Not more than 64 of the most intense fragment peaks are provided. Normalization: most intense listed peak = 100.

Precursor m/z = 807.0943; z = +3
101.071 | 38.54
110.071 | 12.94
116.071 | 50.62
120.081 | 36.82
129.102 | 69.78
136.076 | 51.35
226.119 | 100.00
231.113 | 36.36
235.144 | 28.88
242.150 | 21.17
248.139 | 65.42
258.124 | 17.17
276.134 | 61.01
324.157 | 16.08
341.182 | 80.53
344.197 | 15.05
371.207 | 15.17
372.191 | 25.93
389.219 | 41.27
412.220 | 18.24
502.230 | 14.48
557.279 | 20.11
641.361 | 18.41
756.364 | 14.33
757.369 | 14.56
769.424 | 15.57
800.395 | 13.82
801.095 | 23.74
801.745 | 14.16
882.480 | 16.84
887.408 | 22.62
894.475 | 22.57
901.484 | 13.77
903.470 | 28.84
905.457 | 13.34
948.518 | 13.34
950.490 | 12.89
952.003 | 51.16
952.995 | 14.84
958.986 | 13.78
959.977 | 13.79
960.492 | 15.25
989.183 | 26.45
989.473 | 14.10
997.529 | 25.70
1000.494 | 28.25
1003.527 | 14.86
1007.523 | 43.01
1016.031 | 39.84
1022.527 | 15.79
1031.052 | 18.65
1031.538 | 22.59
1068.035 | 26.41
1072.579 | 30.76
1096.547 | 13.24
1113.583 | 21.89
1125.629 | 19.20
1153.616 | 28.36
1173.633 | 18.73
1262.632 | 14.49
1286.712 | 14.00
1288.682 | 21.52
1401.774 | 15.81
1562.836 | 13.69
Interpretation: QFIQGAEMILYKDLQKTAPQP (confidence 99%)
PTMs: none | Explained intensity: 63% | Bond coverage: 12 of 20 | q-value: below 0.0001 | From protein: Glycosyltransferase RgtA/B/C/D-like domain-containing protein (Amuc_0313, B2UMU9) | Neutral mass: 2418.261 Da | Order not fixed by the main ion series: Q1-F2, G5-I9, D13-L14, K16-T17, P19-Q20
What each peak is:
mz,ion
101.071,a1+
116.071,y1+
120.081,F immonium
136.076,Y immonium
226.119,y2-H2O+
242.150,int IQ
248.139,a2+
258.124,b2-H2O+
276.134,b2+
324.157,y3-NH3+
341.182,y3+
371.207,b3-H2O+
372.191,b3-NH3+
389.219,b3+
412.220,y4+
641.361,y6+
756.364,b7-H2O+
769.424,y7+
801.095,parent-H2O+++
887.408,b8-H2O+
952.003,y17++
997.529,y9+
1000.494,b9-H2O+
1007.523,y18-NH3++
1016.031,y18++
1031.052,b18-H2O++
1031.538,b18-NH3++
1072.579,y19++
1113.583,b10-H2O+
1125.629,y10+
1288.682,y11+
1401.774,y12+

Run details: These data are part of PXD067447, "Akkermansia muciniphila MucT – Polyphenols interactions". Sample: Akkermansia muciniphila ATCC BAA-835. Sample details: strain: MucT (ATCC BAA-835); material: cells; medium: basal medium; treatment: vehicle control; time: 21 h. Proteins were digested with trypsin. Instrument: Orbitrap Exploris 480, HCD.